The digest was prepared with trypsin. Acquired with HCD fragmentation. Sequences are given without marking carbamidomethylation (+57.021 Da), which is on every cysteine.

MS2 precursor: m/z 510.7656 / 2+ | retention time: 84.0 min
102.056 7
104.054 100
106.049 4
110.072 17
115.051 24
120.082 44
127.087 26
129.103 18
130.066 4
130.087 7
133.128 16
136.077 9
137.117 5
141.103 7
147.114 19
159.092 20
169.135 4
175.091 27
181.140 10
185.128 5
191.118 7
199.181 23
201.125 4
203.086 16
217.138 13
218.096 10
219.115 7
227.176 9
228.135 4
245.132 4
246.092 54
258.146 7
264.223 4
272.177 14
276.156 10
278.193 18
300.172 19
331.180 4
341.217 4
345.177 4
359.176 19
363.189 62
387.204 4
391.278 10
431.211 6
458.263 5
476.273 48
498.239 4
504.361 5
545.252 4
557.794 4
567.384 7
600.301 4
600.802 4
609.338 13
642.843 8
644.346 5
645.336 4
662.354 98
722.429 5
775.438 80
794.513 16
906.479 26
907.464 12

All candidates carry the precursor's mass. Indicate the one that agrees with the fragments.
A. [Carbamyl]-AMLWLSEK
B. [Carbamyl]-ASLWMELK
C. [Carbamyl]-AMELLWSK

Candidate A. Totals of matched b and y ions: 11 for A, 3 for B and 5 for C.

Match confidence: confident, 99%
Assigned peaks:
- 104.054: imm M
- 662.354: y(5)
- 775.438: y(6)
- 363.189: y(3)
- 246.092: b(2)
- 476.273: y(4)
- 906.479: y(7)
- 115.051: b(1)
- 159.092: imm W
- 359.176: b(3)
- 147.114: y(1)
- 300.172: internal LW
- 129.103: y(1)-18
- 272.177: internal LW-28
- 217.138: internal ML-28
- 276.156: y(2)
- 218.096: a(2)
- 258.146: y(2)-18
- 130.087: y(1)-17
- 102.056: imm E
- 431.211: internal MLW
- 644.346: y(5)-18
- 458.263: y(4)-18
- 345.177: y(3)-18
- 201.125: internal LS
- 545.252: b(4)
- 245.132: internal ML
- 387.204: internal WLS
- 331.180: a(3)